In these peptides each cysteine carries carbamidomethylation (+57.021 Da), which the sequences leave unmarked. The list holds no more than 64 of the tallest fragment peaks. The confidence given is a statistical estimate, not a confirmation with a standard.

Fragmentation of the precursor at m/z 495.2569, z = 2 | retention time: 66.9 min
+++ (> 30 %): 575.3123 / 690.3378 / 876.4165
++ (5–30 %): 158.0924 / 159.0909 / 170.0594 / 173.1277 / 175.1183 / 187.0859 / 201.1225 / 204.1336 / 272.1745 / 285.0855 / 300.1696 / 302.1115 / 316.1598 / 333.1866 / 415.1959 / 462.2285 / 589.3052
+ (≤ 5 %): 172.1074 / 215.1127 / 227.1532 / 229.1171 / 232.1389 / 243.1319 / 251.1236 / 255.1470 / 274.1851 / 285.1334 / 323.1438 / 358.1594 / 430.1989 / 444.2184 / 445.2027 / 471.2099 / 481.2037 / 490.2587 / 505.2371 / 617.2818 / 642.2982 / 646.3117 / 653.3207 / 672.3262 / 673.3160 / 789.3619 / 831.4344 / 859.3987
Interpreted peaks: 175.1183 = y1 +R, 232.1389 = y2 +G, 333.1866 = y3 +T, 462.2285 = y4 +E, 575.3123 = y5 +I, 690.3378 = y6 +D, 876.4165 = y7 +W, 300.1696 = b2 +IW, 415.1959 = b3 +D, 158.0924 = y1-NH3, 215.1127 = y2-NH3, 316.1598 = y3-NH3, 444.2184 = y4-H2O, 445.2027 = y4-NH3, 672.3262 = y6-H2O, 673.3160 = y6-NH3, 859.3987 = y7-NH3, 430.1989 = y7-NH3²⁺, 272.1745 = a2, 201.1225 = internal DI-CO, 229.1171 = internal DI, 243.1319 = internal IE, 302.1115 = internal WD, 358.1594 = internal DIE, 159.0909 = W immonium
Candidates:
- IWDIETGR, high
Mods: none; Formula: C44H68N12O14; Share of listed intensity explained: 80%; Bond coverage: 7 of 7; Measured neutral mass: 988.499 Da

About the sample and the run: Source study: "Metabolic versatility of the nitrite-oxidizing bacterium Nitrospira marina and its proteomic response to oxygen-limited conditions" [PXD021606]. Sample origin: Nitrospira marina Nb-295. Conditions of this sample: strain: Nb-295; material: cells. The proteins had been digested by trypsin. Instrument for these spectra: Q Exactive.